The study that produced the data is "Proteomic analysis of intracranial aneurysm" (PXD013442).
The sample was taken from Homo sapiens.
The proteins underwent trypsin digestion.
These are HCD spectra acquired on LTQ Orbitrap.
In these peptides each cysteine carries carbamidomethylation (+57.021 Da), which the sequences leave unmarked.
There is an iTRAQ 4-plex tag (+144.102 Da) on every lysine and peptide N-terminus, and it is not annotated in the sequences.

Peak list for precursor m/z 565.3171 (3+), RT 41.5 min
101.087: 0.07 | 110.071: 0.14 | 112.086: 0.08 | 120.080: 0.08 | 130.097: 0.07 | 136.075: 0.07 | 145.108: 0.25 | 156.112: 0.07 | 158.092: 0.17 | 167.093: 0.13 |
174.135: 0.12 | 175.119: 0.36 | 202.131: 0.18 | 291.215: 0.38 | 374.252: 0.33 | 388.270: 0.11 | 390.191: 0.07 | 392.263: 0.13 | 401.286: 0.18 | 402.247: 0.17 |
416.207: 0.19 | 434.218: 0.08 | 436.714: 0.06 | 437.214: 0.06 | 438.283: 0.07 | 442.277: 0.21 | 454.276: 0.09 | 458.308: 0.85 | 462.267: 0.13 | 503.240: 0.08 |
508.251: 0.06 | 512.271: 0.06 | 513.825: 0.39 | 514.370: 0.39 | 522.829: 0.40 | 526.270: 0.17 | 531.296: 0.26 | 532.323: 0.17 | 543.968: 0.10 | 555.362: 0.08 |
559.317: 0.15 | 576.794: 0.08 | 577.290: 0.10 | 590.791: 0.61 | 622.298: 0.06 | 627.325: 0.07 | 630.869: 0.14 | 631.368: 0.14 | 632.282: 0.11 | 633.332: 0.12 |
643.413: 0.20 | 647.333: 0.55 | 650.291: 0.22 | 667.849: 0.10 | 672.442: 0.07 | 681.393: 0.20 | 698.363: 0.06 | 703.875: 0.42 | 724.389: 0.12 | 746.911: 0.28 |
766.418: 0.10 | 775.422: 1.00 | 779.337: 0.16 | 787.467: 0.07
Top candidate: GMTSEEKEILIR [0.99]
Modifications: only the fixed ones
Chemical formula: C67[13C]6H128N18[15N]2O23S
Mass error: -1.7 ppm
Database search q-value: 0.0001
Protein: Periostin (POSTN, Q15063)
Protein positions: 543-554
Fragment matches:
y6^2+	458.308
b8^2+	590.791
b9^2+	647.333
b10^2+	703.875
y7^2+	522.829
y4	514.370
y7-H2O^2+	513.825
y1	175.119
internal EK-CO	374.252
y11^2+	746.911
tag ion	145.108
b5	650.291
y5	643.413
y10^2+	681.393
b3-H2O	416.207
y3	401.286
b1	202.131
y1-NH3	158.092
internal EK	402.247
b7^2+	526.270
b6	779.337
precursor-H2O^3+	559.317
y9^2+ iso1	631.368
y9^2+	630.869
a1	174.135
b5-H2O	632.282
b3	434.218
imm. R-NH3	112.086
b4-H2O	503.240
a5	622.298